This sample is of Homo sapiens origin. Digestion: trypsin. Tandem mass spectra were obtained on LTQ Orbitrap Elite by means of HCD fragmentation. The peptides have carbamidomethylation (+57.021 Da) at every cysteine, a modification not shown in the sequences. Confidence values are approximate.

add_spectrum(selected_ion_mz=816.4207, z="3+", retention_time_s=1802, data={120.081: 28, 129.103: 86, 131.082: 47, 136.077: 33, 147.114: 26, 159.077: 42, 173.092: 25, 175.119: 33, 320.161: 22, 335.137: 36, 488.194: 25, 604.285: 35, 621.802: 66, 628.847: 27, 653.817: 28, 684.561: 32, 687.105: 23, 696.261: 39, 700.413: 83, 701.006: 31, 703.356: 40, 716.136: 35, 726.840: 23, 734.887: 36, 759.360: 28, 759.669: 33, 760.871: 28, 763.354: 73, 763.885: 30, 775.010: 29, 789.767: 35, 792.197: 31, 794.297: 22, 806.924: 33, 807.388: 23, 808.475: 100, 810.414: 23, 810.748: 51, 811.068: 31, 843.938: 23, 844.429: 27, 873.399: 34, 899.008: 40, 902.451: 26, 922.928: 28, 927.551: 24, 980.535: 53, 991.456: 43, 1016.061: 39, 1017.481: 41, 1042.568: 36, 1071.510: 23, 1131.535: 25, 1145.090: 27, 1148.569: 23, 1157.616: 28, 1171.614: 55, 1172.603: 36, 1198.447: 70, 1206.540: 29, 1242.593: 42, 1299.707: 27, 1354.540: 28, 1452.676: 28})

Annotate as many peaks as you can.
175.119  y1
700.413  y6
927.551  y8
1042.568  y9
1171.614  y10
1299.707  y11
899.008  y15 2+
980.535  y16 2+
1016.061  y17 2+
1145.090  y19 2+
159.077  b2
488.194  b5
1148.569  b10
703.356  b12 2+
760.871  b13 2+
1017.481  b9-H2O
1131.535  b10-NH3
131.082  a2
810.414  precursor-H2O 3+
810.748  precursor-NH3 3+
136.077  immonium Y

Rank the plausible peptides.
1. SAEEAYKQQIKEDNIGNQLLR	very strong, 99%

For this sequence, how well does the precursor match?
By calculation the m/z is 816.4223, which means an error of -2.0 ppm.

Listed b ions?
b2, b5, b10, b12 and b13.

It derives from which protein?
NF-kappa-B-repressing factor (NKRF, O15226), residues 540 to 560.